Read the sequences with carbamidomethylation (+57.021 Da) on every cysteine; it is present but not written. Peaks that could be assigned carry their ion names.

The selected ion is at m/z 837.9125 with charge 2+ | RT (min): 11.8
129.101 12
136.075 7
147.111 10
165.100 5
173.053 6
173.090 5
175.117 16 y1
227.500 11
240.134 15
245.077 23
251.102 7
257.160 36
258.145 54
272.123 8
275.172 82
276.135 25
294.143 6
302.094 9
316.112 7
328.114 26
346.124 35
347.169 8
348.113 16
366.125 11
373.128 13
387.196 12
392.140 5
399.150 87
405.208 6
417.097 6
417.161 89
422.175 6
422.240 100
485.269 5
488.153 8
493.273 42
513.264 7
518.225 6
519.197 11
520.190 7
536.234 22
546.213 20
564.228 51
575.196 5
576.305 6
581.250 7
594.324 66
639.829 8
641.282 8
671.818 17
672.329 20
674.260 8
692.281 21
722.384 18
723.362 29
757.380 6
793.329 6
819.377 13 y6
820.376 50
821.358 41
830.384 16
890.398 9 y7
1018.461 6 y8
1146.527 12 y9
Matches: {"KTEAVQQACNQELR": "high"}
PTMs: only the fixed ones
Molecular formula: C67H115N23O25S
Precursor error: -3.0 ppm
Cleavages seen: 5 of 13
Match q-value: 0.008
Protein match: DNA fragmentation factor subunit alpha (DFFA, Q0VC37)
Protein positions: 279-292
Observed mass: 1673.810 Da

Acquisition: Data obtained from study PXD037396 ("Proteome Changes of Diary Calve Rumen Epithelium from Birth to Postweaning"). Sample source (organism): Bos taurus. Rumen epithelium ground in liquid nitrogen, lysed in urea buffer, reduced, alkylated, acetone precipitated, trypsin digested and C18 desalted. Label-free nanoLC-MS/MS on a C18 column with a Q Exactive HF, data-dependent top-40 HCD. The digest was prepared with trypsin. MS2 spectra: HCD, acquired on Q Exactive HF.